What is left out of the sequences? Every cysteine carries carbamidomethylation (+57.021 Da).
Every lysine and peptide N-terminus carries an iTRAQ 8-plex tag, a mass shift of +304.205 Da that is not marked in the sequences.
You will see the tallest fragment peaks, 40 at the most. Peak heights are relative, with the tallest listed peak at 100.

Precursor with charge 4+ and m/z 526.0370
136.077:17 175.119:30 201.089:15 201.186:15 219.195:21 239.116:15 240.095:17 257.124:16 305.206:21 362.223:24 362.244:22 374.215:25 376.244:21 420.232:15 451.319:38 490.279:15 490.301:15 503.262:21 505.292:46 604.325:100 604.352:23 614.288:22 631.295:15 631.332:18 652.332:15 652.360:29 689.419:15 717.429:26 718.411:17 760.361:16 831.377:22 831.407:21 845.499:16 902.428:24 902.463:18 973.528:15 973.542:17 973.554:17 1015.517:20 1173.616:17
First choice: GQGGIQQLLAAEQEAQR (99%)
Elemental formula: C81[13C]7H149N28[15N]O30 | Monoisotopic mass: 2100.1230 Da | Backbone bonds with an ion: 11 of 16 | Species: Arachis hypogaea | Observed mass: 2100.119 Da
Fragment ions:
- y1, 175.119
- y3, 374.215
- b2, 490.301
- y4, 503.262
- b4, 604.325
- y5-NH3, 614.288
- b5, 717.429
- y6, 760.361
- y7, 831.407
- y8, 902.428
- b7, 973.542
- y9, 1015.517

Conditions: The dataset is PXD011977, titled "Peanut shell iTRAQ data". The analysed material came from Arachis hypogaea. The sample: run type: fraction series; material: shell; extract: high-pH reversed-phase peptide fraction; itraq channels: mixed treatment conditions. Cleavage enzyme: trypsin. These spectra were measured on TripleTOF 5600.